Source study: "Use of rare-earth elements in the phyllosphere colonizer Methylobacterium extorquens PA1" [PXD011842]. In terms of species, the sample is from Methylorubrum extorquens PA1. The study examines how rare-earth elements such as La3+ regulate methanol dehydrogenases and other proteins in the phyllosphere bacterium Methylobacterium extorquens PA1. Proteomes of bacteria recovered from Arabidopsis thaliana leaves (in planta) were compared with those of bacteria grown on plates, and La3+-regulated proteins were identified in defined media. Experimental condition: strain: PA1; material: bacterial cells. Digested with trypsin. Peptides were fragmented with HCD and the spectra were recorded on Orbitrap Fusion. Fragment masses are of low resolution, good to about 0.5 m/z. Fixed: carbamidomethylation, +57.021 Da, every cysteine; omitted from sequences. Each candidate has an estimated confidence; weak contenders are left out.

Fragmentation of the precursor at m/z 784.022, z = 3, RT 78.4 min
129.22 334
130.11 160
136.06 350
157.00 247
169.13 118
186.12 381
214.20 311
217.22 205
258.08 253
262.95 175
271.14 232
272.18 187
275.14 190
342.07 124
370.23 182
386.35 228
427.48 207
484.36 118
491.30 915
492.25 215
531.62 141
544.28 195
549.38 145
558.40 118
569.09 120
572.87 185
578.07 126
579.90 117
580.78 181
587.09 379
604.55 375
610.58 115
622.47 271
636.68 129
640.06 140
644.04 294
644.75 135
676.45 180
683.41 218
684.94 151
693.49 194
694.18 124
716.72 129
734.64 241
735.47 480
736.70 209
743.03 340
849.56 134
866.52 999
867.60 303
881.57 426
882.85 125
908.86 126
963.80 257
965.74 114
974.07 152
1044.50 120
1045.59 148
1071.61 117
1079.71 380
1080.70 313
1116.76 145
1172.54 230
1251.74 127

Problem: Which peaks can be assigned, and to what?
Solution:
m/z 275.14: y(2) +QK
m/z 491.30: y(4) +SE
m/z 604.55: y(5) +L
m/z 735.47: y(6) +M
m/z 866.52: y(7) +M
m/z 1079.71: y(9) +NV
m/z 881.57: b(7)
m/z 1044.50: b(8) +Y
m/z 558.40: b(9)²⁺ +A
m/z 1172.54: b(10) +G
m/z 587.09: b(10)²⁺
m/z 636.68: b(11)²⁺ +V
m/z 693.49: b(12)²⁺ +N
m/z 743.03: b(13)²⁺ +V
m/z 974.07: b(17)²⁺
m/z 129.22: y(1)-H2O
m/z 578.07: b(10)-H2O²⁺
m/z 136.06: imm Y
m/z 492.25: y(4) isotope
m/z 867.60: y(7) isotope
m/z 1080.70: y(9) isotope

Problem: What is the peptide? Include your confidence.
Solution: TPHDEWDYAGVNVMMLSEQK
Probability correct: 99%

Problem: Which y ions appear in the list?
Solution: y2, y4, y5, y6, y7 and y9.